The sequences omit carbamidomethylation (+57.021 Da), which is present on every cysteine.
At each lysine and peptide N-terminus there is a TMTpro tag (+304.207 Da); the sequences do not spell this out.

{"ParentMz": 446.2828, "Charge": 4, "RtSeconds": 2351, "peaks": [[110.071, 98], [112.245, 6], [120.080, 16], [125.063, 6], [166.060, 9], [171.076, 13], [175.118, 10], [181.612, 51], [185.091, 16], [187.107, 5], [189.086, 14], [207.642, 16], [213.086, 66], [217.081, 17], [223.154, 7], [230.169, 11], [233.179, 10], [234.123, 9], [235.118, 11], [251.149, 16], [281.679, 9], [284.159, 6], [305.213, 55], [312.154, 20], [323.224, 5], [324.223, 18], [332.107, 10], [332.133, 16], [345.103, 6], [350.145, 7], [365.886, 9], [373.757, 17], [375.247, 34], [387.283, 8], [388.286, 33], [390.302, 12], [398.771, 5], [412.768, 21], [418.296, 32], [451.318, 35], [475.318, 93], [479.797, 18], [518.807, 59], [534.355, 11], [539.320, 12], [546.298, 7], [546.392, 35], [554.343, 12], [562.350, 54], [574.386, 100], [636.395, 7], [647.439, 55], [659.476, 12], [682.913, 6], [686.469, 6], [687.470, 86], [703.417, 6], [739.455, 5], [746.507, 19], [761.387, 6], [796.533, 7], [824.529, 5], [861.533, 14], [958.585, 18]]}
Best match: LGVLHPDVIT(-18.01)K 0.90
PTMs: dehydration on T10 | Theoretical neutral mass: 1781.1060 Da | Intensity explained: 70% | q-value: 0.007 | Protein match: Phenylalanine--tRNA ligase beta subunit (FARSB, Q9NSD9) | Residues: 561-571 | Order not fixed by the main ion series: none
Fragment annotation:
imm(H) 110.07
int. PD-CO 185.09
int. PD 213.09
int. LH-CO 223.15
int. HP 235.12
int. LH 251.15
cleaved tag 305.21
int. PDV 312.15
y3 2+ 324.22
int. HPD 350.15
y7 3+ 365.89
y4 2+ 373.76
a1 390.30
b5 2+ 412.77
b1 418.30
y1 451.32
b2 475.32
y6 2+ 479.80
b7 2+ 518.81
y2 534.36
y7-H2O 2+ 539.32
a3 546.39
b3 574.39
y3 647.44
a4 659.48
y10 2+ 682.91
b4 687.47
y4 746.51
a5 796.53
b5 824.53
y5 861.53
y6 958.59

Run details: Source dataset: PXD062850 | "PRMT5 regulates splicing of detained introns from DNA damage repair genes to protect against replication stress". Sample: Homo sapiens. Sample conditions: material: Merkel cell carcinoma cells. The protein sample was treated with trypsin for digestion. The spectra come from Orbitrap Eclipse, and fragmentation was by HCD.